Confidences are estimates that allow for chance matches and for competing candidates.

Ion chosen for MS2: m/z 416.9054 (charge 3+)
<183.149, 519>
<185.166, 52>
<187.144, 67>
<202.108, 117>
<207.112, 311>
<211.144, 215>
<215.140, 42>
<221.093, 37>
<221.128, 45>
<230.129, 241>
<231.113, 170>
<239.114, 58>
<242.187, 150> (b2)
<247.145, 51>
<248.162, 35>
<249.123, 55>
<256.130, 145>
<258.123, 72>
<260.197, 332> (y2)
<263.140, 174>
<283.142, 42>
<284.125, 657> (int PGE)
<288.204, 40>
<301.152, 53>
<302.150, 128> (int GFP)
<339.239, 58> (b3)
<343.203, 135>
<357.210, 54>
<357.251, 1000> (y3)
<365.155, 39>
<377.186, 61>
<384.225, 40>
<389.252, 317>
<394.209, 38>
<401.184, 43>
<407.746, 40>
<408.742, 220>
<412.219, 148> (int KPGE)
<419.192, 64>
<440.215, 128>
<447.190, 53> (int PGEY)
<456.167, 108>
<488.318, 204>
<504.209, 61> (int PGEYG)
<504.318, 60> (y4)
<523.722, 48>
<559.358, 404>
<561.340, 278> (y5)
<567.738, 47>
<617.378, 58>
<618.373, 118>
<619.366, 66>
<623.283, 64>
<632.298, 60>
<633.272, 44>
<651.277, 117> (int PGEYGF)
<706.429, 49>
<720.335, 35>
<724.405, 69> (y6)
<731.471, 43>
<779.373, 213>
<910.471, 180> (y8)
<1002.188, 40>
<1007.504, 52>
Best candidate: IKPGEYGFPLK
Certainty: 50%
Runners-up: IKPGEYGFPIK - 50%
The sequence fits with Ile and with Leu.

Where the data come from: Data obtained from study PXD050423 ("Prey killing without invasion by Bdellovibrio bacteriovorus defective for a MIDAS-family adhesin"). Experimental condition: organism: Escherichia coli prey with Bdellovibrio bacteriovorus predator; strain: B. bacteriovorus HD100 Δbd0875 on E. coli S17-1; material: empty bdelloplasts enriched by Percoll gradient; genotype: predator deletion of bd0875 (MIDAS adhesin). Protein digestion was performed with trypsin. Fragmentation was carried out by HCD, with Q Exactive as the instrument.